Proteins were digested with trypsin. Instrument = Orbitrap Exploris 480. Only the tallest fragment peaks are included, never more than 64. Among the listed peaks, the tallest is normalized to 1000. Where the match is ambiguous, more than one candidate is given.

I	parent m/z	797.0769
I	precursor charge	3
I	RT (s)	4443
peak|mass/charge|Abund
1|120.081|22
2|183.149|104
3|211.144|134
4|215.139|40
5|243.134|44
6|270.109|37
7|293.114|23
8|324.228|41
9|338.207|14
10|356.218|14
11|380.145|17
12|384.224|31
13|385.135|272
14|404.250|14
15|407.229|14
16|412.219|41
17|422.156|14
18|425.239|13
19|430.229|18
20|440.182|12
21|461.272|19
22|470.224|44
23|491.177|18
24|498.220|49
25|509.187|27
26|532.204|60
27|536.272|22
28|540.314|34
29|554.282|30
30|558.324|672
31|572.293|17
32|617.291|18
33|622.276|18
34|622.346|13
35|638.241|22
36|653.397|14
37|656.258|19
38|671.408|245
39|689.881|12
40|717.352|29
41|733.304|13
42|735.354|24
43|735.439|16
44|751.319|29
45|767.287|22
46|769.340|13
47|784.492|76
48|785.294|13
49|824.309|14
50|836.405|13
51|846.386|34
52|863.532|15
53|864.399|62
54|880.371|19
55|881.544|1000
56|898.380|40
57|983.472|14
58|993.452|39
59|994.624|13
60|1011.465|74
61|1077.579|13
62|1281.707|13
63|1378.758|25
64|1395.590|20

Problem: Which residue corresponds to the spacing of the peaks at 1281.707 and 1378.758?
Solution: Measured gap 97.051 versus residue mass 97.053: a match to proline (P).

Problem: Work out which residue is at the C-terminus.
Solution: K, that is, lysine.

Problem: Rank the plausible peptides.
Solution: ELLSEYEFPGDDIPIIPGSGLK - 99%

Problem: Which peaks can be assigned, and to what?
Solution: y9 881.544 | y6 558.324 | internal-PGDD 385.135 | y7 671.408 | internal-IP 211.144 | internal-IP-CO 183.149 | y8 784.492 | b8 1011.465 | b7 864.399 | internal-PGDDI 498.220 | b2 243.134 | internal-PGSGL 412.219 | internal-IPI 324.228 | a2 215.139 | b8-H2O 993.452 | internal-PGD 270.109 | b7-H2O 846.386 | y6-H2O 540.314 | b5-H2O 554.282 | b6-H2O 717.352 | internal-SEYE 509.187 | y14 1378.758 | b6 735.354 | internal-EY 293.114 | imm(F) 120.081 | b12 1395.590 | y5 461.272 | b5 572.293 | internal-SEY 380.145 | y9-H2O 863.532 | internal-EYE 422.156 | b3-H2O 338.207 | y7-H2O 653.397 | b3 356.218 | y4 404.250 | a8 983.472 | y13 1281.707 | y10 994.624 | a7 836.405 | b4-H2O 425.239 | internal-YEF 440.182 | y14++ 689.881

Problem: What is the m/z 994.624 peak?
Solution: Peak at m/z 994.624, assigned y10: the last 10 residues (IPIIPGSGLK), charge 1+.

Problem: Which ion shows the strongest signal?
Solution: m/z: 881.544 | Ion: y9 | Description: the last 9 residues (PIIPGSGLK), charge 1+

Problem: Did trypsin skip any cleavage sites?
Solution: There are none.

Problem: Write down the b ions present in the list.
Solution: b2, b3, b5, b6, b7, b8 and b12.